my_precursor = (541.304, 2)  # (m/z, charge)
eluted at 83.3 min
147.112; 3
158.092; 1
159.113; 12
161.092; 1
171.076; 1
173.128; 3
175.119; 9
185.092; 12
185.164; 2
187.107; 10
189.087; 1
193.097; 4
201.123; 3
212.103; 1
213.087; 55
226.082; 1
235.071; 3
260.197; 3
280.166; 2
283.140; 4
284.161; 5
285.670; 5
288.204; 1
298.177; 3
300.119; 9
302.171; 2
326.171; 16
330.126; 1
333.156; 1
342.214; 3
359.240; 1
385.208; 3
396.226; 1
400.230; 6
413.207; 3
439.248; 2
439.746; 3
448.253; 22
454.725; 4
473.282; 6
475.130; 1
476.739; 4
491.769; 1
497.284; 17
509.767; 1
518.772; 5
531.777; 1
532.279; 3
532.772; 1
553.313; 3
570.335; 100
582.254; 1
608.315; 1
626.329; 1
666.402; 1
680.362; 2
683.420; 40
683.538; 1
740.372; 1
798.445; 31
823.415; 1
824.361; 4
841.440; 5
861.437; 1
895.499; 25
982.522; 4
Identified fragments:
- y1 +R, 175.119
- y2 +L, 288.204
- y3 +A, 359.240
- y4 +N, 473.282
- y5 +P, 570.335
- y5++, 285.670
- y6 +L, 683.420
- y6++, 342.214
- y7 +D, 798.445
- y8 +P, 895.499
- y8++, 448.253
- y9 +S, 982.522
- y9++, 491.769
- b2 +VS, 187.107
- b3 +P, 284.161
- y1-NH3, 158.092
- y5-NH3, 553.313
- y8-H2O++, 439.248
- a2, 159.113
- SP internal, 185.092
- PN internal, 212.103
- PD internal, 213.087
- PNA internal, 283.140
- SPD internal, 300.119
- PDL internal, 326.171
- LPNA internal, 396.226
Peptide candidates:
#1 VSPDLPNALR (confidence 99%)
Modified residues: none; Molecular formula: C47H80N14O15; Calculated monoisotopic mass: 1080.5928 Da; Intensity explained: 78%; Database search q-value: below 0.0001; Protein match: RNA methyltransferase (B9G79_13155, A0A1Z3NAH0); Residues: 172-181; Observed mass: 1080.593 Da; Residues whose order the peaks leave open: none

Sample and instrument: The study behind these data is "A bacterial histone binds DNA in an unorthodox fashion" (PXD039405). Experimental condition: organism: Bdellovibrio bacteriovorus; material: cells; extract: whole cell extract; method: Q Exactive, HCD, 120 min gradient. Proteins were cut into peptides with trypsin. Method used for fragmentation: HCD.